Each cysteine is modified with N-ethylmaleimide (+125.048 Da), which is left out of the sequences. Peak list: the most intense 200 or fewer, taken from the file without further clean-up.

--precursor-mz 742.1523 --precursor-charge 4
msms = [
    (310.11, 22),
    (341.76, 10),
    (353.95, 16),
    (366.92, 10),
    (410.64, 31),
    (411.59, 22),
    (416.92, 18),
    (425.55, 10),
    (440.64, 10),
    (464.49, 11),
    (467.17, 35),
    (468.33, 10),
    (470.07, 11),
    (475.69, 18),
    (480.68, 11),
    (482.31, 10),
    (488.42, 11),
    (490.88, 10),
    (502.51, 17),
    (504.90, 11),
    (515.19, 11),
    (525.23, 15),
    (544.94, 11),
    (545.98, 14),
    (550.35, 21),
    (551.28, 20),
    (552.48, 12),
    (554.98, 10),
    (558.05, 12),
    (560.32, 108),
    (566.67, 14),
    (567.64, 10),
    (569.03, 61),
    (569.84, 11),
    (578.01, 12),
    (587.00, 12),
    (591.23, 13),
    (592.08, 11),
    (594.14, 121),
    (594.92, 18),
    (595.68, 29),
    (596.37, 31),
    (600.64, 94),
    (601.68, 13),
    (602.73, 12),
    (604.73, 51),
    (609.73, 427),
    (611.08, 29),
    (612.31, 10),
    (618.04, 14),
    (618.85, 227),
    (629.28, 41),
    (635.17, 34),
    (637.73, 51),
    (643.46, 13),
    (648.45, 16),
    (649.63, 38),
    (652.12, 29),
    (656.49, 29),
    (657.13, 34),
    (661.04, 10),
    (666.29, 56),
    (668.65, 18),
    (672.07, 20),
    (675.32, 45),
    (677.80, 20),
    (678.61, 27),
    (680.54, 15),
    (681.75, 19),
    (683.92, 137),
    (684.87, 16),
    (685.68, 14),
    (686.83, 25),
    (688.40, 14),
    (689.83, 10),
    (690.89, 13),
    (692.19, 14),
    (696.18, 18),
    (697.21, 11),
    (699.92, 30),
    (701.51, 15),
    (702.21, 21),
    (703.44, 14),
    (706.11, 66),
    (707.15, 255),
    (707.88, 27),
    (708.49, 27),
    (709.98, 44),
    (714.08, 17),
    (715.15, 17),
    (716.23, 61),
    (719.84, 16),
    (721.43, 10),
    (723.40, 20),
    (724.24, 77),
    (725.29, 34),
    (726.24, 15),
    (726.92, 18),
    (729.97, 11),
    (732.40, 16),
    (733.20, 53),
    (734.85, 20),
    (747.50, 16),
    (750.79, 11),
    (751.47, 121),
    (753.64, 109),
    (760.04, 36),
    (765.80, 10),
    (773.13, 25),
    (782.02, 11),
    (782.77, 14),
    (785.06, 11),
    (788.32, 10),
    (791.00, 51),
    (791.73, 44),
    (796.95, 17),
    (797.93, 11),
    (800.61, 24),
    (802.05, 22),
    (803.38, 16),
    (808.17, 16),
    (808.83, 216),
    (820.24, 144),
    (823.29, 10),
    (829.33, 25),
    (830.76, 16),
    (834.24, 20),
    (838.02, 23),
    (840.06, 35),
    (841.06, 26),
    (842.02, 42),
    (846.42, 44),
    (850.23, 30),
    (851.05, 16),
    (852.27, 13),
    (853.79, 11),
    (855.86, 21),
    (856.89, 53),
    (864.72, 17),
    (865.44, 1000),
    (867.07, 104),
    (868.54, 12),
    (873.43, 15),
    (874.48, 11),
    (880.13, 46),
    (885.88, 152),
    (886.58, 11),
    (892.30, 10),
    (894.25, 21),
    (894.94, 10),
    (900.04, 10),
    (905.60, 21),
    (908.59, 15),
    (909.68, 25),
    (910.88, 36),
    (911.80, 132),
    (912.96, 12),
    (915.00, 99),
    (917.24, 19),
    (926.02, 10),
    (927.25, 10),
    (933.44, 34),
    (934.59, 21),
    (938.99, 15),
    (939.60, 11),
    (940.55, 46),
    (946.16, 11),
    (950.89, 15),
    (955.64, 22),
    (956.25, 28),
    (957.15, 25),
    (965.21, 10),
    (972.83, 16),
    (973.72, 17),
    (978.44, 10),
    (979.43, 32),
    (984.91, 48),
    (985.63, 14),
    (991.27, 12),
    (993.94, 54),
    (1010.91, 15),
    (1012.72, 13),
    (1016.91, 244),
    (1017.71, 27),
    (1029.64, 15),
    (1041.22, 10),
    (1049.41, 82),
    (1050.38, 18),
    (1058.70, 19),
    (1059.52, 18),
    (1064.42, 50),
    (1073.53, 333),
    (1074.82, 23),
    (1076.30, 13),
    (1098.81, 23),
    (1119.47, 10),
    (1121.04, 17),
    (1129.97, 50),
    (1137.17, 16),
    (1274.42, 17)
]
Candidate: TIHNGEVVEGTVIDVKPDEIILNIGYK [99%]
Formula: C133H217N33O43; Mass error: -0.2 ppm; Intensity explained: 50%; Bonds covered: 13 of 26
What each peak is:
m/z 310.11: y2
m/z 594.14: y5
m/z 707.15: y6
m/z 820.24: y7
m/z 933.44: y8
m/z 751.47: y13^2
m/z 808.83: y14^2
m/z 865.44: y15^2
m/z 915.00: y16^2
m/z 993.94: y18^2
m/z 652.12: b6
m/z 850.23: b8
m/z 979.43: b9
m/z 618.85: b12^2
m/z 1016.91: b19^2
m/z 1073.53: b20^2
m/z 753.64: b21^3
m/z 867.07: b24^3
m/z 1049.41: y19-H2O^2
m/z 911.80: y25-H2O^3
m/z 560.32: b11-H2O^2
m/z 609.73: b12-H2O^2
m/z 851.05: b8 isotope
m/z 934.59: y8 isotope

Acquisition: Proteolytic enzyme: trypsin. Instrument used: Orbitrap Fusion Lumos. Fragmentation used: CID. MS2 resolution: low (0.5 m/z tolerance).